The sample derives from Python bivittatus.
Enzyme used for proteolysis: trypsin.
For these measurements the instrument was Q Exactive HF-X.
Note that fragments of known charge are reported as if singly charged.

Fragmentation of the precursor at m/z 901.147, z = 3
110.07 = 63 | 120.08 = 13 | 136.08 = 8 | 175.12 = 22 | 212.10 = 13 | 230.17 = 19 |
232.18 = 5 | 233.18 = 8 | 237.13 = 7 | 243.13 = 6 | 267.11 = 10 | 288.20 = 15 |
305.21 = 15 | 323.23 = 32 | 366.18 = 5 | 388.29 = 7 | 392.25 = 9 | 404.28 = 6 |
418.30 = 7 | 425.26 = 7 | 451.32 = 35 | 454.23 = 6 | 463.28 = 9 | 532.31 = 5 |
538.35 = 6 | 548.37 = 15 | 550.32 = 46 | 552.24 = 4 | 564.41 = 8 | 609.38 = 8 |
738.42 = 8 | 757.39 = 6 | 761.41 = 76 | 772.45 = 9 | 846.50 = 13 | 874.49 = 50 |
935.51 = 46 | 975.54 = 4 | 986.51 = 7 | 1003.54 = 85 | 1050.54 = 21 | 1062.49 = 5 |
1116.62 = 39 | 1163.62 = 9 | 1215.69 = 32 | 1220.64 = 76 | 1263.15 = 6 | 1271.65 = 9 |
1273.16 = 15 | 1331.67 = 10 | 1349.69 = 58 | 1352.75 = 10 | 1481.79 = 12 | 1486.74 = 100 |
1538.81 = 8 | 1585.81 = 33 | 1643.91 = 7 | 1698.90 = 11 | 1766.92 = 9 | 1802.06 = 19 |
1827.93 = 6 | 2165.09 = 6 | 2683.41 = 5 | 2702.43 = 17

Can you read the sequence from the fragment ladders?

Precursor at m/z 901.147 and 3+, hence neutral mass 2700.419 Da.

y ions, from the C-terminus, starting at water plus a proton (19.018):
y1 175.12: +156.10 = R
y2 288.20: +113.08 = L/I
y3 425.26: +137.06 = H
y4 538.35: +113.09 = L/I
y5 609.38: +71.03 = A
y6 772.45: +163.07 = Y
y7 935.51: +163.06 = Y
y8 1050.54: +115.03 = D
y9 1163.62: +113.08 = L/I
y10 1220.64: +57.02 = G
y11 1349.69: +129.05 = E
y12 1486.74: +137.05 = H
y13 1585.81: +99.07 = V
y14 1698.90: +113.09 = L/I
y15 1827.93: +129.03 = E
From the last y ion to the whole peptide (MH+): 873.50 = a gap of unknown composition

Beginning at a proton (1.007), read the b ions from the N-terminus:
b1 392.25: +391.24 = S with the terminal +304.21
b2 463.28: +71.03 = A
b3 550.32: +87.04 = S
b5 761.41: +211.09 = a gap that fits N + P (order open)
b6 874.49: +113.08 = L/I
b7 1003.54: +129.05 = E
b8 1116.62: +113.08 = L/I
b9 1215.69: +99.07 = V
b10 1352.75: +137.06 = H
b11 1481.79: +129.04 = E
b12 1538.81: +57.02 = G
b14 1766.92: +228.11 = a gap that fits D + L/I, or E + V, or M + P (order open)

Result: [TMTpro]-SAS[211.09 Da]LELVHEGLDYYALHLR, incomplete where a mass is shown. L = Leu or Ile.

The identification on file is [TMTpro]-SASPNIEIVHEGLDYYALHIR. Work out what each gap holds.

211.09 = PN (calculated 211.096)
Whole peptide: calculated 2700.420 Da, measured 2700.419.

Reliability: near certain
Assignments: immonium H (110.07), immonium Y (136.08), y1 (175.12), int(PN) (212.10), int(VH) (237.13), int(IE) (243.13), int(HE) (267.11), y2 (288.20), intact tag (305.21), int(VHE) (366.18), b1 (392.25), y3 (425.26), int(PNIE) (454.23), b2 (463.28), b3-H2O (532.31), y4 (538.35), b3 (550.32), y5 (609.38), b5 (761.41), y6 (772.45), a6 (846.50), b6 (874.49), y7 (935.51), a7 (975.54), b7-NH3 (986.51), b7 (1003.54), y8 (1050.54), b8 (1116.62), y9 (1163.62), b9 (1215.69), y10 (1220.64), y11-H2O (1331.67), y11 (1349.69), b10 (1352.75), b11 (1481.79), y12 (1486.74), b12 (1538.81), y13 (1585.81), y14 (1698.90), b14 (1766.92), y15 (1827.93)